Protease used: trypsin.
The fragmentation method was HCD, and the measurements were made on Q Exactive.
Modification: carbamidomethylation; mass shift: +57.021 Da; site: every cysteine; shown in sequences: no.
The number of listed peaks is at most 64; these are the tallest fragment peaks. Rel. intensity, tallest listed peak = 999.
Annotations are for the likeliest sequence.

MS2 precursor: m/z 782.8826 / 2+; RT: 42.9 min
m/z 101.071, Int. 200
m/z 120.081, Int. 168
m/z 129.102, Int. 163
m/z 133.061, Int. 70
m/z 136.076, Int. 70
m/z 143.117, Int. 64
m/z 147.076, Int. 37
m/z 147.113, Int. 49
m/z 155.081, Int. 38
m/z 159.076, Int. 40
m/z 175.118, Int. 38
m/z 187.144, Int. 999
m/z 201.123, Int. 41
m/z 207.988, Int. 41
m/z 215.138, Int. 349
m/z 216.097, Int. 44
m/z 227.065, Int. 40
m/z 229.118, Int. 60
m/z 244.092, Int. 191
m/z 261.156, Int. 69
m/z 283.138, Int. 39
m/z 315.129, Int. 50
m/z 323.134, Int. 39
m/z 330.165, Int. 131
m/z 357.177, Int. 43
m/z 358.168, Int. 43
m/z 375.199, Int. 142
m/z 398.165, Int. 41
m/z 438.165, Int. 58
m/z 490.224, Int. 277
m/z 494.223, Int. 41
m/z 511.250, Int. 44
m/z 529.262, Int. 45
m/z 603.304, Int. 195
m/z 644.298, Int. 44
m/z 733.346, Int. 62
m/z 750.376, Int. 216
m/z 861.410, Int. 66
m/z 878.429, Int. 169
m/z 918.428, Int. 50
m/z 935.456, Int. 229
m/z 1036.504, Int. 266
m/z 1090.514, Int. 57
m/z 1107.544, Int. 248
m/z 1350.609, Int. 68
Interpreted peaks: {"a2": 187.144, "b2": 215.138, "y4": 490.224, "y9": 1036.504, "y10": 1107.544, "y8": 935.456, "y6": 750.376, "imm. Q": 101.071, "y5": 603.304, "internal DQ": 244.092, "y7": 878.429, "imm. F": 120.081, "y1-18": 129.102, "y3": 375.199, "b3": 330.165, "y2": 261.156, "y7-17": 861.410, "y6-17": 733.346, "internal LD": 229.118, "y10-17": 1090.514, "internal DQA": 315.129, "y8-17": 918.428, "y1": 147.113, "b5": 529.262, "internal DQ-28": 216.097, "b5-18": 511.250, "y3-17": 358.168, "internal LDQ": 357.177, "internal LD-28": 201.123, "internal TG": 159.076}
Assignment: TLDQATGQFLDNNK
Confidence in the match: 99%
Modified residues: none | Calculated monoisotopic mass: 1563.7529 Da | Mass error: -1.4 ppm | Intensity explained: 87% | Measured neutral mass: 1563.751 Da | Order not fixed by the main ion series: T1-L2